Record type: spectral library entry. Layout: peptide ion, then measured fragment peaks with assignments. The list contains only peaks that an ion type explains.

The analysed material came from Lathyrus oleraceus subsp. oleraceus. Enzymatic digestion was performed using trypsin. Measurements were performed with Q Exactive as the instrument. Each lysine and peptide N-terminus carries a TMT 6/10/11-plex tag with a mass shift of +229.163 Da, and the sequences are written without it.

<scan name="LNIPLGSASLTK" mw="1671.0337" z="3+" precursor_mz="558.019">
<mz_array>141.0658 145.0607 159.0764 173.1285 183.1492 201.1232 211.1441 215.1390 230.1701 268.1655 315.2593 343.2541 355.1973 376.2755 429.3020 457.2971 477.3234 542.3863 570.3810 590.4070 659.4280 667.4338 677.4393 730.4660 748.4758 752.5233 780.5176 837.5388 874.5187 892.5287 896.5784 906.5607 924.5718 1064.6293</mz_array>
<intensity_array>10 18 21 69 83 19 40 14 265 55 39 98 11 264 47 665 514 380 999 107 58 146 168 10 27 41 114 91 21 27 14 72 34 36</intensity_array>
<label>"int SA-H2O" "int GS" "int SA" "int SL-CO" "int IP-CO" "int SL" "int IP" "int LT" "whole tag" "int PLG" "a1" "b1" "int PLGS" "y1" "a2" "b2" "y2" "a3" "b3" "y3" "y4-H2O" "b4" "y4" "y5-H2O" "y5" "a5" "b5" "b6" "y7-H2O" "y7" "a7" "b7-H2O" "b7" "b9-H2O"</label>
</scan>
Match confidence: 0.99

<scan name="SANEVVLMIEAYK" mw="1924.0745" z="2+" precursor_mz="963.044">
<mz_array>136.0756 230.1701 289.2070 317.2022 343.1616 360.2451 376.2752 388.2384 414.1989 502.2834 539.3400 603.3298 610.3752 631.3246 702.3995 730.3950 739.4176 829.4639 852.5038 942.5495 983.5464 1073.5858 1096.6288</mz_array>
<intensity_array>74 999 42 94 54 95 382 94 38 178 96 182 187 603 113 501 71 315 71 313 90 128 133</intensity_array>
<label>"imm. Y" "whole tag" "a1" "b1" "int NEV" "a2" "y1" "b2" "int ANEV" "b3" "y2" "a4" "y3" "b4" "a5" "b5" "y4" "b6" "y5" "b7" "y6" "b8" "y7"</label>
</scan>
Match confidence: 0.99